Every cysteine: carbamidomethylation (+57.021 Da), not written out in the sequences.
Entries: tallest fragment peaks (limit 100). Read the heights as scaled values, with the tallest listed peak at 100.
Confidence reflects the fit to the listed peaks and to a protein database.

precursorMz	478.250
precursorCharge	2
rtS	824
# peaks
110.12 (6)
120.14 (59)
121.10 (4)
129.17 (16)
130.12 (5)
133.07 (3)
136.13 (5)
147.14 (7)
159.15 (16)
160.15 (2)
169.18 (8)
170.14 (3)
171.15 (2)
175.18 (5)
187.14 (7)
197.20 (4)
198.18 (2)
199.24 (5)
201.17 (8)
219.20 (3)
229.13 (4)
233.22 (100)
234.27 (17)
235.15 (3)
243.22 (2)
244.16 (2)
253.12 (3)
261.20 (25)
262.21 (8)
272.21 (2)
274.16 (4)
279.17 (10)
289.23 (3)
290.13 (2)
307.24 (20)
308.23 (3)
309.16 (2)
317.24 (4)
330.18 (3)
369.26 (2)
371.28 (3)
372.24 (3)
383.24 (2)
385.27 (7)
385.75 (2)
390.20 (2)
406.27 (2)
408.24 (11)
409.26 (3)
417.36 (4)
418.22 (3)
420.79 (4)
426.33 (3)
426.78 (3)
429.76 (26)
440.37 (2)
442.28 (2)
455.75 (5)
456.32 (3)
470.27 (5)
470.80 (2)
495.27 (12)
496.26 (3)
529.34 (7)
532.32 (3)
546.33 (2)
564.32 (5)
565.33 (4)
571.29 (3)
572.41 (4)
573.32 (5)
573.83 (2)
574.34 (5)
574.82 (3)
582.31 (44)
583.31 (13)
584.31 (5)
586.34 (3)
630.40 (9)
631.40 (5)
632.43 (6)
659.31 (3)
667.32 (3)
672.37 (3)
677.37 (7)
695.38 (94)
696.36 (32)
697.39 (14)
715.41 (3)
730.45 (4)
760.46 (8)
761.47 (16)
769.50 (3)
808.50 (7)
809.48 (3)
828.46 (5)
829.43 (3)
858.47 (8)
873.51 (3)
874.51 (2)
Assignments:
* 147.14 = y1 +K
* 307.24 = y2 +C
* 408.24 = y3 +T
* 495.27 = y4 +S
* 582.31 = y5 +S
* 695.38 = y6 +I
* 808.50 = y7 +I
* 261.20 = b2 +FI
* 129.17 = y1-H2O
* 390.20 = y3-H2O
* 564.32 = y5-H2O
* 677.37 = y6-H2O
* 243.22 = b2-H2O
* 233.22 = a2
* 409.26 = y3 isotope
* 496.26 = y4 isotope
* 583.31 = y5 isotope
* 696.36 = y6 isotope
First choice: FIISSTCK
ID confidence: high
Runners-up: n/a
Modifications: only the fixed ones; Formula: C42H70N10O13S; Theoretical neutral mass: 954.4845 Da; Bond coverage: 7 of 7; Protein: Uncharacterized protein (Nmar_0110, A9A149); Organism: Nitrosopumilus maritimus; Measured neutral mass: 954.485 Da; Order not shown by the fragments: none

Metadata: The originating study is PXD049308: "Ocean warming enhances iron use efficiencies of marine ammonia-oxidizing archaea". Organism: Nitrosopumilus maritimus SCM1. Sample conditions: strain: SCM1; material: whole cells; medium: trace metal clean medium with 1 mM ammonia. The enzyme used for digestion was trypsin. For these measurements the instrument was Orbitrap Fusion. Fragments were measured at unit resolution, so match them within 0.5 m/z.